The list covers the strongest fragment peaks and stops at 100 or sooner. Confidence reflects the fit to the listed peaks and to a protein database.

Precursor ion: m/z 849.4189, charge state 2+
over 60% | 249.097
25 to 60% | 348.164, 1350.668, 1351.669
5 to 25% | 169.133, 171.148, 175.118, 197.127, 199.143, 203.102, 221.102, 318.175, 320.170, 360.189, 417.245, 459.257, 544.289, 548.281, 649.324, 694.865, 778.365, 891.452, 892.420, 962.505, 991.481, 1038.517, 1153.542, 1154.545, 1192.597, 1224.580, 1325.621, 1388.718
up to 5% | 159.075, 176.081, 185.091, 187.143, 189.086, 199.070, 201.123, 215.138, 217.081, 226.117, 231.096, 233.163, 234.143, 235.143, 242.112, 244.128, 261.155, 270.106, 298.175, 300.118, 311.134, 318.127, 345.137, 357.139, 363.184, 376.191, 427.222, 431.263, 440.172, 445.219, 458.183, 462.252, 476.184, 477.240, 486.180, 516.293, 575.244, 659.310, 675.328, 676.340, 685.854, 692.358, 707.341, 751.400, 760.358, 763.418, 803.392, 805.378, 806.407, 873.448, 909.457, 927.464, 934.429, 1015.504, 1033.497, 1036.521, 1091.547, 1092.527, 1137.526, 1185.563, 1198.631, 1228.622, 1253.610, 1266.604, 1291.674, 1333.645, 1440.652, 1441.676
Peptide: [Gln->pyro-Glu]-QHVPVYVSEQMVGNK
Match confidence: 99%
Other contenders: none
PTMs: cyclisation to pyroglutamate on the N-terminus; Matched intensity: 59%; Bonds covered: 12 of 14; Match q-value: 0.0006; Stretches of unproven order: Q1-H2, N14-K15
Ions assigned: 261.155 -> y2; 318.175 -> y3; 417.245 -> y4; 548.281 -> y5; 676.340 -> y6; 805.378 -> y7; 892.420 -> y8; 991.481 -> y9; 1154.545 -> y10; 1253.610 -> y11; 1350.668 -> y12; 249.097 -> b2; 348.164 -> b3; 445.219 -> b4; 544.289 -> b5; 707.341 -> b6; 806.407 -> b7; 244.128 -> y2-NH3; 659.310 -> y6-NH3; 1137.526 -> y10-NH3; 1333.645 -> y12-NH3; 221.102 -> a2; 320.170 -> a3; 516.293 -> a5; 169.133 -> int. VP-CO; 189.086 -> int. SE-CO; 197.127 -> int. VP; 199.070 -> int. SE-H2O; 217.081 -> int. SE; 345.137 -> int. SEQ; 360.189 -> int. PVY; 459.257 -> int. VPVY; 675.328 -> int. PVYVSE; 1351.669 -> y12 13C

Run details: The digest was prepared with trypsin. The measurements used Q Exactive as the mass spectrometer and HCD for fragmentation.